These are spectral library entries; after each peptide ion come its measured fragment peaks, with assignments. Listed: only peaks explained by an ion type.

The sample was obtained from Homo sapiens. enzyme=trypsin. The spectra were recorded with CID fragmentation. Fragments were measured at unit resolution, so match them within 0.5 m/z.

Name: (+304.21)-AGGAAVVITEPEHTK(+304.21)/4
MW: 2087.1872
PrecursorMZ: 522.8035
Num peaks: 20
316.67 114 b_5++
415.73 835 b_7++
420.50 88 y_8+++
451.33 46 y_1
453.47 421 y_9+++
458.25 260 y_5++
472.27 523 b_8++
513.78 448 b_9-H2O++
561.33 74 b_4
562.33 23 b_4 iso1
573.31 793 y_7++
578.31 108 b_10-H2O++
629.88 999 y_8++
632.34 392 b_5
633.26 117 b_5 iso1
679.35 507 y_9++
731.45 353 b_6
732.43 172 b_6 iso1
830.47 100 b_7
831.46 40 b_7 iso1
Assignment confidence: near certain

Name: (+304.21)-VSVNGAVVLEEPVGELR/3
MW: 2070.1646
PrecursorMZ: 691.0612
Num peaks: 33
288.17 74 y_2
381.19 104 b_5++
404.20 52 b_1
416.74 208 b_6++
417.23 111 y_3
466.26 621 b_7++
474.27 89 y_4
515.80 999 b_8++
521.32 45 y_9++
570.76 122 y_10++
572.30 569 b_9++
636.83 253 b_10++
653.36 37 y_6-NH3
670.37 845 y_6
671.25 291 y_6 iso1
701.35 68 b_11++
799.41 575 y_7
832.50 220 b_6
833.35 52 b_6 iso1
892.46 46 b_15++
910.47 37 y_8-H2O
928.49 604 y_8
929.40 188 y_8 iso1
931.61 322 b_7
932.53 103 b_7 iso1
1030.59 214 b_8
1031.63 96 b_8 iso1
1041.55 270 y_9
1042.52 110 y_9 iso1
1140.61 87 y_10
1141.62 38 y_10 iso1
1143.76 42 b_9
1401.74 47 b_11
Assignment confidence: near certain